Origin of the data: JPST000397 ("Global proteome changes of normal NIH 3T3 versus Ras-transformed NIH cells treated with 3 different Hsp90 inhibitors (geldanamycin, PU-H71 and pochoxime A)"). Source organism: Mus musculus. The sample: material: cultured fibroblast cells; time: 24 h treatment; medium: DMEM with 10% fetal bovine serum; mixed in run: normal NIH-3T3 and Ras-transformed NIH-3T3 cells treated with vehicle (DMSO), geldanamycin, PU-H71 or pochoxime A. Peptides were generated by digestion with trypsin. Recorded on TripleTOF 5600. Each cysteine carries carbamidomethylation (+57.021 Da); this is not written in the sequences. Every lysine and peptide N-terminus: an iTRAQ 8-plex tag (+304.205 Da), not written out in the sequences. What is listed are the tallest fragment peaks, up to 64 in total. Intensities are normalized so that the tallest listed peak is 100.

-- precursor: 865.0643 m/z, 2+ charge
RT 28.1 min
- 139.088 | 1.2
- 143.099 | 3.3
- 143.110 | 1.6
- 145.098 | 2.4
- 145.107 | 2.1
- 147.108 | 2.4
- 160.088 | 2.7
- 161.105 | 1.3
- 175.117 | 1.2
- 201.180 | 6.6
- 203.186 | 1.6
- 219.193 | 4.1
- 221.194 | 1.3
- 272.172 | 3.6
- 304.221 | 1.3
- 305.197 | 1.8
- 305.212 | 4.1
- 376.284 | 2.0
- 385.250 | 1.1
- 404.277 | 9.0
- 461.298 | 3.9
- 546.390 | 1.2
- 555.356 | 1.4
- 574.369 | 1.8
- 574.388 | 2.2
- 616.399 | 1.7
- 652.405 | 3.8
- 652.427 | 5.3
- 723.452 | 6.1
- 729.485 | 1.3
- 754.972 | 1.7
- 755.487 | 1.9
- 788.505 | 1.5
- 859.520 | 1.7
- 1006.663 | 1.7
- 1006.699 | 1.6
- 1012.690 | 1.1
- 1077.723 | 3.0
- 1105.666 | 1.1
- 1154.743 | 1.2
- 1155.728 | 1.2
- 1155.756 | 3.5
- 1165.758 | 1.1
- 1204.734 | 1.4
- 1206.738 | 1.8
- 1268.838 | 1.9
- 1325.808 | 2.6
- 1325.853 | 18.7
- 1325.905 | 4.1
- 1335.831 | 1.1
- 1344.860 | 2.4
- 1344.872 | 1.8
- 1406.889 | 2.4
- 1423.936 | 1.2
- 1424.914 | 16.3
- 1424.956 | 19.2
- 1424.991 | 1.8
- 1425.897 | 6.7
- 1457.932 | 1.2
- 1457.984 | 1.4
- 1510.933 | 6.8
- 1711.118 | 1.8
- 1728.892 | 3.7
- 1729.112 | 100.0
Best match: VGLKAPGIIPR
ID confidence: firm, 99%
PTMs: only the fixed ones
Elemental formula: C66[13C]14H141N21[15N]2O18
Calculated mass: 1728.1235 Da
Matched intensity: 25%
Bond coverage: 10 of 10
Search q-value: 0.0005
Residues whose order the peaks leave open: none
Peaks accounted for:
- 139.088 | 1.2 [unassigned]
- 143.099 | 3.3 [unassigned]
- 143.110 | 1.6 [unassigned]
- 145.098 | 2.4 [unassigned]
- 145.107 | 2.1 [unassigned]
- 147.108 | 2.4 [unassigned]
- 160.088 | 2.7 [unassigned]
- 161.105 | 1.3 [unassigned]
- 175.117 | 1.2 [y1]
- 201.180 | 6.6 [unassigned]
- 203.186 | 1.6 [unassigned]
- 219.193 | 4.1 [unassigned]
- 221.194 | 1.3 [unassigned]
- 272.172 | 3.6 [y2]
- 304.221 | 1.3 [unassigned]
- 305.197 | 1.8 [unassigned]
- 305.212 | 4.1 [whole tag]
- 376.284 | 2.0 [a1]
- 385.250 | 1.1 [y3]
- 404.277 | 9.0 [b1]
- 461.298 | 3.9 [b2]
- 546.390 | 1.2 [a3]
- 555.356 | 1.4 [y5]
- 574.369 | 1.8 [unassigned]
- 574.388 | 2.2 [b3]
- 616.399 | 1.7 [b7++]
- 652.405 | 3.8 [y6]
- 652.427 | 5.3 [unassigned]
- 723.452 | 6.1 [y7]
- 729.485 | 1.3 [b9++]
- 754.972 | 1.7 [unassigned]
- 755.487 | 1.9 [unassigned]
- 788.505 | 1.5 [unassigned]
- 859.520 | 1.7 [unassigned]
- 1006.663 | 1.7 [unassigned]
- 1006.699 | 1.6 [b4]
- 1012.690 | 1.1 [unassigned]
- 1077.723 | 3.0 [b5]
- 1105.666 | 1.1 [unassigned]
- 1154.743 | 1.2 [unassigned]
- 1155.728 | 1.2 [unassigned]
- 1155.756 | 3.5 [y8]
- 1165.758 | 1.1 [unassigned]
- 1204.734 | 1.4 [unassigned]
- 1206.738 | 1.8 [unassigned]
- 1268.838 | 1.9 [y9]
- 1325.808 | 2.6 [unassigned]
- 1325.853 | 18.7 [y10]
- 1325.905 | 4.1 [unassigned]
- 1335.831 | 1.1 [unassigned]
- 1344.860 | 2.4 [unassigned]
- 1344.872 | 1.8 [b8]
- 1406.889 | 2.4 [unassigned]
- 1423.936 | 1.2 [unassigned]
- 1424.914 | 16.3 [unassigned]
- 1424.956 | 19.2 [unassigned]
- 1424.991 | 1.8 [unassigned]
- 1425.897 | 6.7 [unassigned]
- 1457.932 | 1.2 [unassigned]
- 1457.984 | 1.4 [b9]
- 1510.933 | 6.8 [unassigned]
- 1711.118 | 1.8 [unassigned]
- 1728.892 | 3.7 [unassigned]
- 1729.112 | 100.0 [unassigned]